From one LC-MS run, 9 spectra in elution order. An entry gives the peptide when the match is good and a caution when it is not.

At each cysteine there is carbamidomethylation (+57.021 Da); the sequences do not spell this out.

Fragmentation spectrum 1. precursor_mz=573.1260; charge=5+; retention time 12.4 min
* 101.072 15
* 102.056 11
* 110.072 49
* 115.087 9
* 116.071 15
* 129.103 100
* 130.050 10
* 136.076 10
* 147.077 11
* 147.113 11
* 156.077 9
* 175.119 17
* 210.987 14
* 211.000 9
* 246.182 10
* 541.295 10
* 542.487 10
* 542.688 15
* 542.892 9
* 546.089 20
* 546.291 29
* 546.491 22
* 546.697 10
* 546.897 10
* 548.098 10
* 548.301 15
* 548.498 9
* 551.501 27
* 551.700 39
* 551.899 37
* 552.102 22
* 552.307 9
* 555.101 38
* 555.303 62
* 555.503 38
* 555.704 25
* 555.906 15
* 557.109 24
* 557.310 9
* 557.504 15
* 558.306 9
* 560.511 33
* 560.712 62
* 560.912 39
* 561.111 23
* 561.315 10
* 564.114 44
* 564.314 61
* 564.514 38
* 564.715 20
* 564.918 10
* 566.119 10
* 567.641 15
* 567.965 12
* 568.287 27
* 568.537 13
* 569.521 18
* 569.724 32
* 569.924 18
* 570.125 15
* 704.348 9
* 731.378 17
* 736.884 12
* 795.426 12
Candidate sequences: unassigned

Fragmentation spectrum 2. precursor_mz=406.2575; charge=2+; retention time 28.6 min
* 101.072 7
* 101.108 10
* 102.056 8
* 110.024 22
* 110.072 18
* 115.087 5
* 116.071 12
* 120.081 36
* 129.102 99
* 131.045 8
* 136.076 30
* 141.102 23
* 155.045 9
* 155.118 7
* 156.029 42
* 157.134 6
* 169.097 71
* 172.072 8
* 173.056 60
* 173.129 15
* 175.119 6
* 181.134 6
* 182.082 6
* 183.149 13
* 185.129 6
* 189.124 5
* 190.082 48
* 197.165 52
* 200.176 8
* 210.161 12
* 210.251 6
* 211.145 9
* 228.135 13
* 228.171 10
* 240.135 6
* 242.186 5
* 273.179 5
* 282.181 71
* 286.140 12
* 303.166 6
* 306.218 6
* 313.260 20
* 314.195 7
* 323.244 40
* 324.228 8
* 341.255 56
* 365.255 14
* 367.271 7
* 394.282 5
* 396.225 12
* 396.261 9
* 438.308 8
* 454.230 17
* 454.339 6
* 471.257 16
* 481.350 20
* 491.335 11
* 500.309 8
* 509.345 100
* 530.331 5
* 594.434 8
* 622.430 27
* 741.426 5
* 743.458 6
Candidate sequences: {"KVIPALNG": 0.90}
Assignments:
| m/z | ion |
|---|---|
| 101.108 | a1 |
| 172.072 | y2-H2O |
| 173.056 | y2-NH3 |
| 190.082 | y2 |
| 200.176 | a2 |
| 210.161 | b2-H2O |
| 211.145 | b2-NH3 |
| 228.171 | b2 |
| 282.181 | int(IPA) |
| 286.140 | y3-NH3 |
| 303.166 | y3 |
| 313.260 | a3 |
| 323.244 | b3-H2O |
| 324.228 | b3-NH3 |
| 341.255 | b3 |
| 396.225 | int(PALN) |
| 438.308 | b4 |
| 454.230 | y5-NH3 |
| 471.257 | y5 |
| 481.350 | a5 |
| 491.335 | b5-H2O |
| 509.345 | b5 |
| 594.434 | a6 |
| 622.430 | b6 |

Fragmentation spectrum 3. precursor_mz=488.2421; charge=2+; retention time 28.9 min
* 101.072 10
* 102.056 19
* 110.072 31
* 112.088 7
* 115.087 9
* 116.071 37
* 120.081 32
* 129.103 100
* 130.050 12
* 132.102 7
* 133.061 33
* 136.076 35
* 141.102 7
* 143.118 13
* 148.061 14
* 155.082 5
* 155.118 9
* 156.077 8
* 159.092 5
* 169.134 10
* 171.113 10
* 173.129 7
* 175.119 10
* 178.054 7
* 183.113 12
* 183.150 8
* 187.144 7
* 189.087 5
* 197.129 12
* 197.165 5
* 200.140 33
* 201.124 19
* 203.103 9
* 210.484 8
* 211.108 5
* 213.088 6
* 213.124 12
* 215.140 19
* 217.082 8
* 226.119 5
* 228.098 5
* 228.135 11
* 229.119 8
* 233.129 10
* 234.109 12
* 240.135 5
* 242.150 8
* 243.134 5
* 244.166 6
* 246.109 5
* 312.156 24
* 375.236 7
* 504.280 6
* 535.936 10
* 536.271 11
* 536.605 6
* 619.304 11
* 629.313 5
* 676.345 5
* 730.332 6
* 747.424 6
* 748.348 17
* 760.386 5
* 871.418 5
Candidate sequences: unknown

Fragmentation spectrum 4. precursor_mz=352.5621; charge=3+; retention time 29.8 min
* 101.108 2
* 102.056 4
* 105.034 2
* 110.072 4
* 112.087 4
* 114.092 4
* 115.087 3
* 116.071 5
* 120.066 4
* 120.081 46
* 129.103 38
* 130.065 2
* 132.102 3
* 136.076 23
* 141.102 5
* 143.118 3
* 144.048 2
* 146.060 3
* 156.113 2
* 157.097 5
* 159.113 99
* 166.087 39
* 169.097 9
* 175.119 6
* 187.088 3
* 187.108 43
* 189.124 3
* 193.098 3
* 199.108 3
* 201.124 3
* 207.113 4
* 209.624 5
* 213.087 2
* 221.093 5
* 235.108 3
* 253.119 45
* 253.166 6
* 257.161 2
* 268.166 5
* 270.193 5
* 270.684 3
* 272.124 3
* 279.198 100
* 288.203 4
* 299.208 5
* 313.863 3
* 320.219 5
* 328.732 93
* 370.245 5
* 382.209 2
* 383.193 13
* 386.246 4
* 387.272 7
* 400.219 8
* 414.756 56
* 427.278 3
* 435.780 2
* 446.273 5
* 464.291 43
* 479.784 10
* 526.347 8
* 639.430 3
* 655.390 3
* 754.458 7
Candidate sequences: {"KGVDIRIRV": 0.99}
Assignments:
| m/z | ion |
|---|---|
| 101.108 | a1 |
| 112.087 | immonium R-NH3 |
| 169.097 | b2-NH3 |
| 257.161 | y2-NH3 |
| 268.166 | b3-NH3 |
| 272.124 | int(GVD) |
| 320.219 | y5-NH3^2 |
| 328.732 | y5^2 |
| 370.245 | y3-NH3 |
| 382.209 | b4-H2O |
| 383.193 | b4-NH3 |
| 386.246 | y6^2 |
| 387.272 | y3 |
| 400.219 | b4 |
| 435.780 | y7^2 |
| 464.291 | y8^2 |
| 526.347 | y4-NH3 |
| 639.430 | y5-NH3 |
| 754.458 | y6-NH3 |

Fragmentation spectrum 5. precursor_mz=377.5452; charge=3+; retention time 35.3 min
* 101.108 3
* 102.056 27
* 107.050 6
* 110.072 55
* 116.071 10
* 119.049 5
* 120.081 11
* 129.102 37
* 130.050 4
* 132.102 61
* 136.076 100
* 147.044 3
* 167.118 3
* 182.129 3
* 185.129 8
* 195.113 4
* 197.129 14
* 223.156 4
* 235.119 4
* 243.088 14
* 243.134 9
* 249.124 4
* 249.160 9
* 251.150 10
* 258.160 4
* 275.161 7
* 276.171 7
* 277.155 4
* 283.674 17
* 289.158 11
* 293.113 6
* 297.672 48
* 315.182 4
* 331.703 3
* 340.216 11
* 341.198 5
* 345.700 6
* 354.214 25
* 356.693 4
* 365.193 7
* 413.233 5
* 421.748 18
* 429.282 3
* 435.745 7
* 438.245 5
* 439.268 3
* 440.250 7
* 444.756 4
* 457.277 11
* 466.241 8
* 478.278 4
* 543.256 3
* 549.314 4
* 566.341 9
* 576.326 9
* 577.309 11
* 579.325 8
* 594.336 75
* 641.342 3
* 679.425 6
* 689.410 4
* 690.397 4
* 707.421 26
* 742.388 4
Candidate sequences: unassigned

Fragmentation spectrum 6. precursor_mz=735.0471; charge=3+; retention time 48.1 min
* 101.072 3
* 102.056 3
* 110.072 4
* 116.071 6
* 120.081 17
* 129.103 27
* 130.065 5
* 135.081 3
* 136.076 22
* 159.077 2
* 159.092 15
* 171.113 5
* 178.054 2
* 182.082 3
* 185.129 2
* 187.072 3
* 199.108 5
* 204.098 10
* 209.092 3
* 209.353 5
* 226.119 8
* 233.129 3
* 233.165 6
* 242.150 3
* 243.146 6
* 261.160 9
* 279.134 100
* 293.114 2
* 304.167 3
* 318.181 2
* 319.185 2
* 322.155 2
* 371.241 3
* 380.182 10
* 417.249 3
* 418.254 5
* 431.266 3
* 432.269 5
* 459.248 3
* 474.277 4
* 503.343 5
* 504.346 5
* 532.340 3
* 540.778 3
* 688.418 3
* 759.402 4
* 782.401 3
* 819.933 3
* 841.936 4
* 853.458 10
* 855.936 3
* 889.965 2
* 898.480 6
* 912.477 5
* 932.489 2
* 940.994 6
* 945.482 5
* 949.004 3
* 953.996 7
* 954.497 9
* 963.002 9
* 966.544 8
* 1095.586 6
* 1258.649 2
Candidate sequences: none found

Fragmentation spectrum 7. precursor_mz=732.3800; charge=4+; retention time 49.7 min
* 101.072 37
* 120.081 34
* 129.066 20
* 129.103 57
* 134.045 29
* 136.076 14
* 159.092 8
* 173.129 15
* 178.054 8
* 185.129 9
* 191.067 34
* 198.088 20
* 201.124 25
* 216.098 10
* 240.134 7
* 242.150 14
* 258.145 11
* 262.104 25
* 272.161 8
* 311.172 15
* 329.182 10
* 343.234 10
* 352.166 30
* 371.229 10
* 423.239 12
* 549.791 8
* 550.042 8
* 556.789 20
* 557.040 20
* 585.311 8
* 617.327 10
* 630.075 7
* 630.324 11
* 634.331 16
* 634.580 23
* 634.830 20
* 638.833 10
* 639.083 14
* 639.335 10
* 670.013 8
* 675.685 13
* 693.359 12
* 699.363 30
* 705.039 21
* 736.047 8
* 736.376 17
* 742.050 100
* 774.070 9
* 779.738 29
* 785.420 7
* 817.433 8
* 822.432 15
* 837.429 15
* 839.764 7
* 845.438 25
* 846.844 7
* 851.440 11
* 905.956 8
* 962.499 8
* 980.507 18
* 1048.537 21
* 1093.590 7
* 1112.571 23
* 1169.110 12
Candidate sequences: {"KSAEAELRETSSRLDHLTAQLQSLAGD": 0.90}
Assignments:
| m/z | ion |
|---|---|
| 101.072 | immonium Q |
| 134.045 | y1 |
| 191.067 | y2 |
| 242.150 | int(LAG) |
| 262.104 | y3 |
| 272.161 | int(SLA) |
| 311.172 | int(LQS-H2O) |
| 329.182 | int(LQS) |
| 675.685 | b18^3 |
| 699.363 | b19^3 |
| 742.050 | b20^3 |
| 779.738 | b21^3 |
| 822.432 | b22^3 |
| 837.429 | b15^2 |
| 851.440 | b23^3 |
| 905.956 | b16^2 |
| 962.499 | b17^2 |
| 1048.537 | b19^2 |
| 1112.571 | b20^2 |
| 1169.110 | b21^2 |

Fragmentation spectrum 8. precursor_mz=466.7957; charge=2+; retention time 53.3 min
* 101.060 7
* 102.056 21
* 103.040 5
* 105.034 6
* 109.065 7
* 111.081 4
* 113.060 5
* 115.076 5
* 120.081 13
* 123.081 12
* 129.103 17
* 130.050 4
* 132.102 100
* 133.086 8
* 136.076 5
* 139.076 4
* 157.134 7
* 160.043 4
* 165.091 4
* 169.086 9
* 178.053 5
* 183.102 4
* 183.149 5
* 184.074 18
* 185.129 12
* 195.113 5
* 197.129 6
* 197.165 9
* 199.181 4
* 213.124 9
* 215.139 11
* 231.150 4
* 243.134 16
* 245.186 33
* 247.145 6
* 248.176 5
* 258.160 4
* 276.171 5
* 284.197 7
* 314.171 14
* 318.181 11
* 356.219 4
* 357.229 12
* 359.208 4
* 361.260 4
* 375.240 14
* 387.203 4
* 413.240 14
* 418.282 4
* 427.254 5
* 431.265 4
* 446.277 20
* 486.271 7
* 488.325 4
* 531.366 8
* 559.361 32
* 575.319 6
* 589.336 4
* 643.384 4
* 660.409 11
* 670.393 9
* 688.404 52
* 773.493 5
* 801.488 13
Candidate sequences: {"KFVALELL": 0.95}
Assignments:
| m/z | ion |
|---|---|
| 102.056 | immonium E |
| 120.081 | immonium F |
| 132.102 | y1 |
| 157.134 | int(AL-CO) |
| 185.129 | int(AL) |
| 215.139 | int(LE-CO) |
| 243.134 | int(LE) |
| 245.186 | y2 |
| 247.145 | int(FV) |
| 248.176 | a2 |
| 258.160 | b2-H2O |
| 276.171 | b2 |
| 284.197 | int(VAL) |
| 314.171 | int(ALE) |
| 318.181 | int(FVA) |
| 356.219 | y3-H2O |
| 357.229 | b3-H2O |
| 375.240 | b3 |
| 413.240 | int(VALE) |
| 418.282 | a4 |
| 427.254 | int(ALEL) |
| 431.265 | int(FVAL) |
| 446.277 | b4 |
| 531.366 | a5 |
| 559.361 | b5 |
| 660.409 | a6 |
| 670.393 | b6-H2O |
| 688.404 | b6 |
| 773.493 | a7 |
| 801.488 | b7 |

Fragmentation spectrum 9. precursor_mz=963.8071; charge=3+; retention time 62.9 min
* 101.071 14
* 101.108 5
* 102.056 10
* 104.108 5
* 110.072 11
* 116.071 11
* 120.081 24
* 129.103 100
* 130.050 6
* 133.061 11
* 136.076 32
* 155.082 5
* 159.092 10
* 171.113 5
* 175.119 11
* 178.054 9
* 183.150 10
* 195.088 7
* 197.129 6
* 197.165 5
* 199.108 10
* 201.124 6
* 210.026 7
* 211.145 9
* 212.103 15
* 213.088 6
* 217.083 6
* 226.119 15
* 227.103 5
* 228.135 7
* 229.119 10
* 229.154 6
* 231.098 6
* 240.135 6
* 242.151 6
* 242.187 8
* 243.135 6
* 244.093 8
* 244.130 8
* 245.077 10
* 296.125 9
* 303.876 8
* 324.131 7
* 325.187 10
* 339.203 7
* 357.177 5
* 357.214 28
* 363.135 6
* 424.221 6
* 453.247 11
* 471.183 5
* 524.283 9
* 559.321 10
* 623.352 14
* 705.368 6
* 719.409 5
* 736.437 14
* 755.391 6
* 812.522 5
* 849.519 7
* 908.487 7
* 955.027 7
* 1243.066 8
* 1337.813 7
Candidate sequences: no peptide assigned

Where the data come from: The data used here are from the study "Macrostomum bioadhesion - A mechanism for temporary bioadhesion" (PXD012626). The sample was taken from Macrostomum lignano. Conditions of this sample: strain: DV1; material: tail tissue; extract: deglycosylated. The peptides result from digestion with Lys-N. MS instrument: Q Exactive | fragmentation: HCD.